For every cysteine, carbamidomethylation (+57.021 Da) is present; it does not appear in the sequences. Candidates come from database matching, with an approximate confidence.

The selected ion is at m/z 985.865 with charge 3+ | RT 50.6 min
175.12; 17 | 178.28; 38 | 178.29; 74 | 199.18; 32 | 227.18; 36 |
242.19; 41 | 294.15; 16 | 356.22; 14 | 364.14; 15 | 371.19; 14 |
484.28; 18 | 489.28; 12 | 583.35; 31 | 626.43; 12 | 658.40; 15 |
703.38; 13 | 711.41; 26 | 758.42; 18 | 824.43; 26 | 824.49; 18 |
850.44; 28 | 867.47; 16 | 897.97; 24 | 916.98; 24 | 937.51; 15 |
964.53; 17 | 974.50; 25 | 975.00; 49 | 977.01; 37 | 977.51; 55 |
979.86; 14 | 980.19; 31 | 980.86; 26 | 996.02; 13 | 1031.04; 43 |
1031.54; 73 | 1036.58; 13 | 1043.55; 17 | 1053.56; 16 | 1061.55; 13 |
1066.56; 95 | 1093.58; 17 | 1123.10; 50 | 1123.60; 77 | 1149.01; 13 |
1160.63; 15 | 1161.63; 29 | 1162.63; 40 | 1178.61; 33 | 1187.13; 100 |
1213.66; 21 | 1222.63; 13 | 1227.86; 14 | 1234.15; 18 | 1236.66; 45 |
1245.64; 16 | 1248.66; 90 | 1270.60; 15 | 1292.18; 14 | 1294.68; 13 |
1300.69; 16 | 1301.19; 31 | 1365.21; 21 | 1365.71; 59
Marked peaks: y1 +R 175.12, y8 824.43, y9 +I 937.51, y10 +V 1036.58, y12 +PD 1248.66, y17^2 916.98, y18^2 +D 974.50, y19^2 +L 1031.04, y20^2 +A 1066.56, y21^2 +L 1123.10, y22^2 +Q 1187.13, y23^2 +V 1236.66, y24^2 +Q 1300.69, y24^3 867.47, y25^2 +E 1365.21, b2 +IL 227.18, b3 +E 356.22, b4 +Q 484.28, b5 +V 583.35, b6 +Q 711.41, b7 +L 824.49, y22-NH3^2 1178.61, y24-NH3^2 1292.18, a2 199.18, p-H2O^3 979.86, p-NH3^3 980.19, internal-LEQ 371.19, y18^2+i 975.00, y19^2+i 1031.54, y21^2+i 1123.60, y24^2+i 1301.19, y25^2+i 1365.71
Shortlist:
* ILEQVQLALDNAQE[Methyl]KPDVIYLTGGSAR: 70%
* ILEQVQLALDNAQEK[Methyl]PDVIYLTGGSAR: 15%
From protein: Uncharacterized chaperone protein YegD (yegD, P36928) | Residues: 385-411 | Organism: Escherichia coli | Precursor neutral mass: 2954.573 Da

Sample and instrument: Biological source: Escherichia coli. The proteins underwent trypsin digestion. These are HCD spectra acquired on Orbitrap Fusion Lumos.